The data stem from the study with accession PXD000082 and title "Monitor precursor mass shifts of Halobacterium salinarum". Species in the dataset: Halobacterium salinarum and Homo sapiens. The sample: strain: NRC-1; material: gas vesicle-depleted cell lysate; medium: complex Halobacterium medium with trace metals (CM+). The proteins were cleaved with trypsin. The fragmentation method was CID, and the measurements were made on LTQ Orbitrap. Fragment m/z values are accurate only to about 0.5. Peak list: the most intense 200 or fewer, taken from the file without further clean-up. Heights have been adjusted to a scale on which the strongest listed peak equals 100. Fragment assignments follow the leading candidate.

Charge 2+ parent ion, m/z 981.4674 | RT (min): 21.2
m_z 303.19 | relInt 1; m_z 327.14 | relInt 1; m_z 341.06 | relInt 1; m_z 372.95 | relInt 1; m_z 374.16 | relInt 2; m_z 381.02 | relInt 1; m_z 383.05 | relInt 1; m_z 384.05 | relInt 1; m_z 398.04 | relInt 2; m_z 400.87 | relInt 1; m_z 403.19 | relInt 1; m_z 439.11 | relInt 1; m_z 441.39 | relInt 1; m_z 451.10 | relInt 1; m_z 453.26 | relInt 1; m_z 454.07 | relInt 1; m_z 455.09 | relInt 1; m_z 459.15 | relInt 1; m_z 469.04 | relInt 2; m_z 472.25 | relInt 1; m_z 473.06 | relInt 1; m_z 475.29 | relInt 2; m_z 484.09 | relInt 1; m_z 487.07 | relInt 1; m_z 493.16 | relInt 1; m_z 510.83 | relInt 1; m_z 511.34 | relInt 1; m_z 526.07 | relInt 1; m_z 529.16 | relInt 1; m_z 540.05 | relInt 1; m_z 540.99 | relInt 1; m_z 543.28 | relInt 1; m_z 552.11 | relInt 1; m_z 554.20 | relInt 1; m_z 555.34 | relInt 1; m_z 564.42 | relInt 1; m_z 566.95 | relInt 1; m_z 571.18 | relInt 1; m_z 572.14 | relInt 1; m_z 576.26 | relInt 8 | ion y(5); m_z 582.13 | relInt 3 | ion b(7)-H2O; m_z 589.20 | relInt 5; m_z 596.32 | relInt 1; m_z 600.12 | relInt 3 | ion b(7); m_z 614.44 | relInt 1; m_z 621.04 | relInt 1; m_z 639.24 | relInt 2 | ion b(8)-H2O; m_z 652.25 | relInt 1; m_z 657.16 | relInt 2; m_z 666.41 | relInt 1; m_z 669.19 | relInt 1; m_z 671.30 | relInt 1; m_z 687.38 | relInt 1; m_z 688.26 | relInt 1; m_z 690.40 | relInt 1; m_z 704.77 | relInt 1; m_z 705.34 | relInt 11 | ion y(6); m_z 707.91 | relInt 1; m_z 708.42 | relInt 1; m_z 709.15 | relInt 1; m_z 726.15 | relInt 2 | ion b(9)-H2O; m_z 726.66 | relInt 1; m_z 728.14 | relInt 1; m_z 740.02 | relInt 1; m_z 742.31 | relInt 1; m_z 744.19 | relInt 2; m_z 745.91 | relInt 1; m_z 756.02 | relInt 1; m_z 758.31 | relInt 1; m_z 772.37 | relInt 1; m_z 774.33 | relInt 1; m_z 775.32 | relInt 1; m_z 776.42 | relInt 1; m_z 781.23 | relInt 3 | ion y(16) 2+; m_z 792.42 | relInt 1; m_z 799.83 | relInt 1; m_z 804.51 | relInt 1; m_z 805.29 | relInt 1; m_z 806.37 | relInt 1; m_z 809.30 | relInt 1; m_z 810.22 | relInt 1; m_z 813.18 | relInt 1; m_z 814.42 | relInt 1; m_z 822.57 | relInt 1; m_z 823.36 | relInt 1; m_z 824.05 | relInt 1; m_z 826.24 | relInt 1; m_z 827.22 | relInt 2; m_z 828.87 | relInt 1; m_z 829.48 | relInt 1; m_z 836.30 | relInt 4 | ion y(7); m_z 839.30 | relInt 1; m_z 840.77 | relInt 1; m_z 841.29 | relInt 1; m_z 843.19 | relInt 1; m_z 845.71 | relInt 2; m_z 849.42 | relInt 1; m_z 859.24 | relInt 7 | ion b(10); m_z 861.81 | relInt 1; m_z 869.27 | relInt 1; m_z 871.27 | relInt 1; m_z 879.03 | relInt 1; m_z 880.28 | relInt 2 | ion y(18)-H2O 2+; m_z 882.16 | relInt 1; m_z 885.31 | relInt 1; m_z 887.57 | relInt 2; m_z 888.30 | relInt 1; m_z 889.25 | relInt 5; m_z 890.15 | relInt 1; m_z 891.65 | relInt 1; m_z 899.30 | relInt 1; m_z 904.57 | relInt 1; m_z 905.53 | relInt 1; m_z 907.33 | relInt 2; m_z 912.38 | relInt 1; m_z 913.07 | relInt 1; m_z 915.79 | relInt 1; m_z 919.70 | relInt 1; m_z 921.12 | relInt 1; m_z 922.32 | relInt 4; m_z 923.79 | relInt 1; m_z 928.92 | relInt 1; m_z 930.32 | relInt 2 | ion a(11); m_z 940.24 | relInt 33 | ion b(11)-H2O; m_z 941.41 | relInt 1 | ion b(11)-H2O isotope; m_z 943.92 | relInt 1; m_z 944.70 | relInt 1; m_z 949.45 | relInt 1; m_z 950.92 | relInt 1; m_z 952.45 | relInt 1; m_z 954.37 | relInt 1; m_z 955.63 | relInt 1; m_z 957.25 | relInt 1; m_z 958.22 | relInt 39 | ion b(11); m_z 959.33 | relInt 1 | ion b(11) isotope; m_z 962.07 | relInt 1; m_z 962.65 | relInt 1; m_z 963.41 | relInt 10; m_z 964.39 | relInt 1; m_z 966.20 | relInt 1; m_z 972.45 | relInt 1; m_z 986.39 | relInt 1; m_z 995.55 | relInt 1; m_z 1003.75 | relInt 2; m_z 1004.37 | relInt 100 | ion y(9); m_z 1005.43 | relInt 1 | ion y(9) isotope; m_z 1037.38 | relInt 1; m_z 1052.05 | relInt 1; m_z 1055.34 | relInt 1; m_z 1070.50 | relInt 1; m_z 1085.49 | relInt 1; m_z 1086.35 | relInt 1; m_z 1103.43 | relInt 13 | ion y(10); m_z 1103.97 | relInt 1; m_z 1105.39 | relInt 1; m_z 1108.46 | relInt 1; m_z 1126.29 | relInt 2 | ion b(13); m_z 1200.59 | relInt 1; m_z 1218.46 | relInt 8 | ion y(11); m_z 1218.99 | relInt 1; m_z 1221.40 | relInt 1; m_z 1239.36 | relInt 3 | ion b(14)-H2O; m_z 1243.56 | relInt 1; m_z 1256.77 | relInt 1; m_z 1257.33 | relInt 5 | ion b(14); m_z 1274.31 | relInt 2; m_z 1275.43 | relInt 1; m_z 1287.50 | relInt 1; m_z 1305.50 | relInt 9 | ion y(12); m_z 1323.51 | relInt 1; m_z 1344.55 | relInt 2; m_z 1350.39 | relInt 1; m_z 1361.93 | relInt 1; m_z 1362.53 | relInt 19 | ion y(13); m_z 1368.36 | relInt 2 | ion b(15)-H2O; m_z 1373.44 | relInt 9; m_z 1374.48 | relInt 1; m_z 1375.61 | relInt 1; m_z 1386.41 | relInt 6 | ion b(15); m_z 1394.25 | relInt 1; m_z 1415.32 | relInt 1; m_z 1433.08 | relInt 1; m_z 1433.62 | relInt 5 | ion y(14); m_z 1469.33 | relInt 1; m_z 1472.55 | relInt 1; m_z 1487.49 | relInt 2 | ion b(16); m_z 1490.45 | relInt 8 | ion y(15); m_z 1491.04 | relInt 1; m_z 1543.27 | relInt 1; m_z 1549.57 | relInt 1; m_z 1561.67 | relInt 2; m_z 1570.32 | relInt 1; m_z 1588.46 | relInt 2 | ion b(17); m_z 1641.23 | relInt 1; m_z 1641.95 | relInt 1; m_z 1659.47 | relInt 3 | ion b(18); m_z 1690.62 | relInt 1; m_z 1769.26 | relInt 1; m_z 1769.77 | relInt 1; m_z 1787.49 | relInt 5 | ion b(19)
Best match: ALSEAGAGSDVPAMETTAQR, high
Theoretical neutral mass: 1960.9160 Da | Mass error: +2.2 ppm | Explained intensity: 71% | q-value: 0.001 | Taxon: Halobacterium salinarum | Measured neutral mass: 1960.920 Da | Peptide ends: one end was not made by the enzyme | Residues the ladder does not order: A1-E4, P12-A13